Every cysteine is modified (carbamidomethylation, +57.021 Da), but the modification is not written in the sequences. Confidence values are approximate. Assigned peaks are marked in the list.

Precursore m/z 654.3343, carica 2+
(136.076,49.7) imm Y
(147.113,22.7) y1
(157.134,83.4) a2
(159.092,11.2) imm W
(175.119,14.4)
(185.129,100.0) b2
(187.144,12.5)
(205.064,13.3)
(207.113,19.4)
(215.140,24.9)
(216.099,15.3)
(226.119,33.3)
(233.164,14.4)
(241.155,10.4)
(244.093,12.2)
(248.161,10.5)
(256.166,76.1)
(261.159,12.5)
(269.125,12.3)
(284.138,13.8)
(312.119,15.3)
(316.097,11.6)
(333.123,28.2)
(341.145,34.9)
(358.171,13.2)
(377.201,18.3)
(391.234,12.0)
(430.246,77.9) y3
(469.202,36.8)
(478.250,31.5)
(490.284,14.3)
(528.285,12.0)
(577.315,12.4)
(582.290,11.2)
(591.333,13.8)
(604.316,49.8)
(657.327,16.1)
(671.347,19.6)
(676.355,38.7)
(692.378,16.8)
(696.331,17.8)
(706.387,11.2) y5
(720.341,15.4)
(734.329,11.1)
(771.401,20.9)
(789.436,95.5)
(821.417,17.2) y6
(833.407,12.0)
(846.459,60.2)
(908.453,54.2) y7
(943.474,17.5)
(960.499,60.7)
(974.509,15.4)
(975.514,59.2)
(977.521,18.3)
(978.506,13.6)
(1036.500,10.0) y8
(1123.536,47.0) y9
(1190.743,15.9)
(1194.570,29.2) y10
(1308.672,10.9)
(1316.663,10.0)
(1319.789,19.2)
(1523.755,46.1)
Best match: IASQSDYLPWK, 0.99
Modified residues: none
Formula: C61H90N14O18
Monoisotopic mass: 1306.6558 Da
Precursor error: -1.3 ppm
Matched intensity: 30%
Bonds covered: 8 of 10
Precursor neutral mass: 1306.654 Da

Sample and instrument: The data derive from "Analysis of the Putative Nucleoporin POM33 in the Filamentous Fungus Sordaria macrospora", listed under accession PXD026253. The sample was sourced from Sordaria macrospora. Sample details: material: mycelium; medium: biomalt maize medium (BMM), liquid; time: 3 days growth; extract: anti-TagRFP-T pulldown, in-gel tryptic digest. Proteolysis: trypsin. Measured on Q Exactive HF. Fragments with a clear isotope pattern were recalculated as singly charged ions.